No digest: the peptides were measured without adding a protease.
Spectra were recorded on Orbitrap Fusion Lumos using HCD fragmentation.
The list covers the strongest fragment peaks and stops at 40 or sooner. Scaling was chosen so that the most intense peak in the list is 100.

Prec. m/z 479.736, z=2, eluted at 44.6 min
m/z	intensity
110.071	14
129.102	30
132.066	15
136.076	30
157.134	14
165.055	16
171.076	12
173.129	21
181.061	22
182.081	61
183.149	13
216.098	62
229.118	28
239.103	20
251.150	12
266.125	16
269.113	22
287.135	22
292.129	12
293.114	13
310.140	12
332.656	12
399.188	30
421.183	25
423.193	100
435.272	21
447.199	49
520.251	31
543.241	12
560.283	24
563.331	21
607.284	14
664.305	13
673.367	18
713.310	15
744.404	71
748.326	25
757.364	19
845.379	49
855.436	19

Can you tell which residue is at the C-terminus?
Tyrosine (Y)

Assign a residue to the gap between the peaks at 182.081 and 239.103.
gap=57.022; residue=glycine (G); residue mass=57.021

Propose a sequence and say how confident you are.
{"LPADHVSGY": "98%"}

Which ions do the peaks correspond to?
110.071 [immonium H], 136.076 [immonium Y], 182.081 [y1], 183.149 [a2], 239.103 [y2], 421.183 [internal PADH], 423.193 [y8 2+], 520.251 [internal PADHV], 607.284 [internal PADHVS], 748.326 [y7], 845.379 [y8]

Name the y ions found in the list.
y1, y2, y7 and y8.

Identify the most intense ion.
You are looking at y8 2+ at m/z 423.193, which corresponds to the last 8 residues (PADHVSGY), charge 2+.

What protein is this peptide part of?
E3 ubiquitin-protein ligase HECW2 (HECW2, Q9P2P5), residues 307 to 315.

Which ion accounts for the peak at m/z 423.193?
mz=423.193; ion=y8 2+; description=the last 8 residues (PADHVSGY), charge 2+